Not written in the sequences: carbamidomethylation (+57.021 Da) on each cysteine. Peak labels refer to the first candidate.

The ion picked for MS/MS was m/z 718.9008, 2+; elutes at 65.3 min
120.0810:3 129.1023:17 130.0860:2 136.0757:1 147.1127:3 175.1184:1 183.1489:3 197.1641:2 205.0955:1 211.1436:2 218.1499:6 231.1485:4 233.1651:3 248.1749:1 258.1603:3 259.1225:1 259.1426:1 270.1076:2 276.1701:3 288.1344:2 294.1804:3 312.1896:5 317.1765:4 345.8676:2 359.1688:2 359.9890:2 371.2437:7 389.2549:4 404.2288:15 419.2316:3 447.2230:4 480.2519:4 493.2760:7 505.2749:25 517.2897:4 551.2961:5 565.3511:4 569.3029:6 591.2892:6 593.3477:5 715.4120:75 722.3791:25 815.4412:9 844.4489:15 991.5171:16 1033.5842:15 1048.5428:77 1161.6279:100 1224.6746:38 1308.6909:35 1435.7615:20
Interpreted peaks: 147.1127 y1 +K, 218.1499 y2 +A, 404.2288 y3 +W, 505.2749 y4 +T, 715.4120 y6 +PI, 844.4489 y7 +E, 991.5171 y8 +F, 1048.5428 y9 +G, 1161.6279 y10 +L, 1308.6909 y11 +F, 276.1701 b2 +KF, 389.2549 b3 +L, 593.3477 b5 +GF, 722.3791 b6 +E, 1033.5842 b9 +PIT, 517.2897 b9^2, 129.1023 y1-H2O, 130.0860 y1-NH3, 258.1603 b2-H2O, 259.1426 b2-NH3, 371.2437 b3-H2O, 248.1749 a2, 565.3511 a5, 183.1489 int. PI-CO, 205.0955 int. GF, 211.1436 int. PI, 288.1344 int. TW, 294.1804 int. PIT-H2O, 312.1896 int. PIT, 359.1688 int. TWA, 447.2230 int. LGFE, 569.3029 int. PITWA, 120.0810 Imm-F
First choice: KFLGFEPITWAK, probability 99%
PTMs: none
Formula: C72H105N15O16
Calculated mass: 1435.7864 Da
Share of listed intensity explained: 81%
Bonds covered: 10 of 11
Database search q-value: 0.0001
Source protein: ADP,ATP carrier protein (CHLRE_08g358526v5, A8JID6)
Position in protein: 79-90
Precursor neutral mass: 1435.787 Da

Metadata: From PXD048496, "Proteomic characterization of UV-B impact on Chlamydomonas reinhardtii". Sample: Chlamydomonas reinhardtii. Experimental condition: material: cells, membrane-enriched pellet; treatment: control (UV-B blocked); time: 16 h; medium: High Salt Medium. The protease here was trypsin. The experiment used Q Exactive HF as its mass spectrometer.